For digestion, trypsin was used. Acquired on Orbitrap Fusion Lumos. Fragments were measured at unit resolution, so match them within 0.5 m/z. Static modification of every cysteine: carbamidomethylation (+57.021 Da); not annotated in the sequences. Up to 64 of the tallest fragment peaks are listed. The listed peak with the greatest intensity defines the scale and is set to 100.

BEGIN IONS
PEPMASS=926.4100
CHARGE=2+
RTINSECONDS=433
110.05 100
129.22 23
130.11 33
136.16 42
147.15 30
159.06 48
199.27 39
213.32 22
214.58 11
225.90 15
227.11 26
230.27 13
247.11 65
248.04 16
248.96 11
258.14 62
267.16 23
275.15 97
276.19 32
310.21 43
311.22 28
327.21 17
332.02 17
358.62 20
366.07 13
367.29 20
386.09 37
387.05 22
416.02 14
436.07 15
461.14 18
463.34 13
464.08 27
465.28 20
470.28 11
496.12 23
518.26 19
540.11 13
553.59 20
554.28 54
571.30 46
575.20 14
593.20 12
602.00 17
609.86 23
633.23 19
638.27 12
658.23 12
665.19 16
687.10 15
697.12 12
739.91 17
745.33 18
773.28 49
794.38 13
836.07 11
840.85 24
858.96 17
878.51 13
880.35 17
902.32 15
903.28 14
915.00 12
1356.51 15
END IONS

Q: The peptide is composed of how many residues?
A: The peptide is 16 residues long.

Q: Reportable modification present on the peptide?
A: None.

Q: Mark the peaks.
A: 147.15 -> y1, 310.21 -> y2, 496.12 -> y3, 773.28 -> y6, 902.32 -> y7, 275.15 -> b2, 461.14 -> b4, 518.26 -> b5, 1356.51 -> b13, 129.22 -> y1-H2O, 130.11 -> y1-NH3, 593.20 -> y5-NH3, 386.09 -> b3-H2O, 247.11 -> a2, 136.16 -> immonium Y, 159.06 -> immonium W

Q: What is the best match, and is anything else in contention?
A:
1) HHEGGTPYAEYGGWYK (0.99)

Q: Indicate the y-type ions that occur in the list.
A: y1, y2, y3, y6 and y7.

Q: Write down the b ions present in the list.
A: b2, b4, b5 and b13.

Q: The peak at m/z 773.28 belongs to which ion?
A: For m/z 773.28, the assignment is y6: the last 6 residues (YGGWYK), charge 1+.

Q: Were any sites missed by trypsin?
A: No, none.